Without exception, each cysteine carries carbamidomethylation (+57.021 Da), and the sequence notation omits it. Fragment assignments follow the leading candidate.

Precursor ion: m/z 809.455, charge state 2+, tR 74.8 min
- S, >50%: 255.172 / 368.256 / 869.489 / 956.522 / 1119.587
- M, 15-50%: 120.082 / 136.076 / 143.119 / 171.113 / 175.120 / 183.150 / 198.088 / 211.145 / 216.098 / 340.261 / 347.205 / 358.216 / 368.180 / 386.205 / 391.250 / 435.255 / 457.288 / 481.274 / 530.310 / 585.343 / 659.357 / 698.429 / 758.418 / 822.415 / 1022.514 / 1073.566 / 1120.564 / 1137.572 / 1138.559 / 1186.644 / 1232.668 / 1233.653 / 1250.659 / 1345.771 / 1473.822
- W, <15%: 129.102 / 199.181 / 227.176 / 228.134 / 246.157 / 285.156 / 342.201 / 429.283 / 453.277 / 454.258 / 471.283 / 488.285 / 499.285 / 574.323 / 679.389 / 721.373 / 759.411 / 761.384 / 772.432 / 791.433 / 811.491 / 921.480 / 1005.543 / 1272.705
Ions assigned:
175.120	y1 +R
246.157	y2 +A
347.205	y3 +T
574.323	y5 +QV
721.373	y6 +M(+15.99)
822.415	y7 +T
921.480	y8 +V
1022.514	y9 +T
1137.572	y10 +D
1250.659	y11 +L
255.172	b2 +(+27.99)-LL
368.256	b3 +L
758.418	y7-CH4SO
1073.566	y10-CH4SO
1186.644	y11-CH4SO
227.176	a2
340.261	a3
342.201	LLD internal
Rank 1: (+27.99)-LLLLDTVTM(+15.99)QVTAR [0.85] / another sequence or form [0.15]
Modified residues: formylation on the N-terminus and oxidation on M9
Explained intensity: 30%
Protein's organism: Homo sapiens
Residues the ladder does not order: L1-L2, Q10-V11

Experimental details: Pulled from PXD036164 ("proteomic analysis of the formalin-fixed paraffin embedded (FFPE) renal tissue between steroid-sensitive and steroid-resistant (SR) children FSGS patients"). The analysed material came from Homo sapiens. Conditions of this sample: material: kidney biopsy, formalin-fixed paraffin-embedded; clinical group: focal segmental glomerulosclerosis (children). Proteins were proteolysed with trypsin. Precursors were fragmented using HCD; instrument: Q Exactive HF.